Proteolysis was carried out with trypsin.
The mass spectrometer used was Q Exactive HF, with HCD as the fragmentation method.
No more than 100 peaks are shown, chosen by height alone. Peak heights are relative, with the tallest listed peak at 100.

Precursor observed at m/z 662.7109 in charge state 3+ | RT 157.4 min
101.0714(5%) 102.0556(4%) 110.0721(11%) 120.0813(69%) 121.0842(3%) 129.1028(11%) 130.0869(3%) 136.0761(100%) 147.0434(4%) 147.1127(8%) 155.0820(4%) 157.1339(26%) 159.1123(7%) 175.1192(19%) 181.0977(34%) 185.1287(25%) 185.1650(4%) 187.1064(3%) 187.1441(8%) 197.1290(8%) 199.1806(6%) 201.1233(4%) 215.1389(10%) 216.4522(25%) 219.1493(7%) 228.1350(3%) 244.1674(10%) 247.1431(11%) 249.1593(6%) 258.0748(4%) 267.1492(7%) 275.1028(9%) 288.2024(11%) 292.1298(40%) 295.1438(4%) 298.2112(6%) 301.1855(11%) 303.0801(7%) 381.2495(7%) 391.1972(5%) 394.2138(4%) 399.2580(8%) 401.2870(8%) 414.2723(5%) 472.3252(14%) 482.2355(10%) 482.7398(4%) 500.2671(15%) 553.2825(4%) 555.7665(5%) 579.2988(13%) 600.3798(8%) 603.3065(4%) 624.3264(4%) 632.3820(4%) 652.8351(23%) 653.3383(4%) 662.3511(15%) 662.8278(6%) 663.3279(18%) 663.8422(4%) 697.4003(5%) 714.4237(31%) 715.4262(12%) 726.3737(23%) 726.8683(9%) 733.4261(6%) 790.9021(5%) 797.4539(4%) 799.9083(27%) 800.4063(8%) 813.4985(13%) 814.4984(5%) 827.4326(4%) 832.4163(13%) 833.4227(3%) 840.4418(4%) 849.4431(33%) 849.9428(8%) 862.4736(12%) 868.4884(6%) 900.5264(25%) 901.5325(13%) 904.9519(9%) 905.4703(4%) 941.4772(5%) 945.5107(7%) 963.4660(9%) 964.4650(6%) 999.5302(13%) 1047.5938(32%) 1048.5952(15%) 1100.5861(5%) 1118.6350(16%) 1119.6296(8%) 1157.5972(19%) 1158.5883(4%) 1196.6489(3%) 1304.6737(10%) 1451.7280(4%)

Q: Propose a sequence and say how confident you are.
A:
#1 ALITLGNNAAFSVNQAIIR - 99%

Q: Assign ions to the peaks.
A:
y(1): 175.12
y(2): 288.20
y(3): 401.29
y(4): 472.33
y(5): 600.38
y(6): 714.42
y(7): 813.50
y(8): 900.53
y(9): 1047.59
y(10): 1118.64
b(2): 185.13
b(3): 298.21
b(4): 399.26
b(8): 797.45
b(9): 868.49
y(6)-NH3: 697.40
b(4)-H2O: 381.25
a(2): 157.13
imm Q: 101.07
imm F: 120.08
imm F 13C: 121.08
y(6) 13C: 715.43
y(7) 13C: 814.50
y(8) 13C: 901.53
y(9) 13C: 1048.60
y(10) 13C: 1119.63
Likely also present: YQVFFFGTHETAFLGPK (3+), giving y(1) 147.11, y(2) 244.17, b(2) 292.13, y(3) 301.19, b(3) 391.20, y(4) 414.27, y(7) 733.43, y(9) 999.53, y(11) 1157.60, y(13) 1451.73